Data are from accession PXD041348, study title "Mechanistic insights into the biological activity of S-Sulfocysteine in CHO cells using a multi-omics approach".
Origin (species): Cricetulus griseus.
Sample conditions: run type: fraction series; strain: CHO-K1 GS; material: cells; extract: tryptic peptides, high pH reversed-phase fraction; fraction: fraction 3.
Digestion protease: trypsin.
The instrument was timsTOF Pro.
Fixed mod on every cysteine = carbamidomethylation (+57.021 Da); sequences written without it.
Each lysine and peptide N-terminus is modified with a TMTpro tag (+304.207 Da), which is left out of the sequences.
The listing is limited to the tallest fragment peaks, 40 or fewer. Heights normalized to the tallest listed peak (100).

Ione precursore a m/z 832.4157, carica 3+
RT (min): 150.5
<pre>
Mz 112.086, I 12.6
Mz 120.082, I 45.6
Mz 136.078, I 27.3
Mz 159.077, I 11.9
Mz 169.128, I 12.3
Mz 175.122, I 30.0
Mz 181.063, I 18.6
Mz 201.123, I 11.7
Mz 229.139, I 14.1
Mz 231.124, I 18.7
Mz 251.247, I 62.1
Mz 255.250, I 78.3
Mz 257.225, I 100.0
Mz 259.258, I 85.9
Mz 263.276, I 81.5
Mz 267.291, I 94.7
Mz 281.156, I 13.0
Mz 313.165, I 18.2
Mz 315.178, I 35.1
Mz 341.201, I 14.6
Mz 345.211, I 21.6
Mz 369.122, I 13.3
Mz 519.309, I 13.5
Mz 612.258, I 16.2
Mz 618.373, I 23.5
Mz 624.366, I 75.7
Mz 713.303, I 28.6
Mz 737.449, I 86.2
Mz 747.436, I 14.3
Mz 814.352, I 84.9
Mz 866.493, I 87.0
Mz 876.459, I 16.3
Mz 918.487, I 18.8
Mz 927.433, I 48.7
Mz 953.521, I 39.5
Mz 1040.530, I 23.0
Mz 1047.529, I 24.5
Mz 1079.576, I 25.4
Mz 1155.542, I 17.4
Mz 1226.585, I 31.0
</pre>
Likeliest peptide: ATFLESCGVADLITTCYGGR (prob. 0.99)
Modified residues: only the fixed ones | Chemical formula: C101[13C]7H172N26[15N]2O35S2 | Error: +3.8 ppm | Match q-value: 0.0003 | Precursor neutral mass: 2494.225 Da | Order not shown by the fragments: A1-F3, C7-V9, C16-G19
Peak assignments: 175.122 y1; 612.258 y5; 713.303 y6; 814.352 y7; 927.433 y8; 1040.530 y9; 1155.542 y10; 1226.585 y11; 624.366 b3; 737.449 b4; 866.493 b5; 953.521 b6; 112.086 immonium R-NH3; 120.082 immonium F; 136.078 immonium Y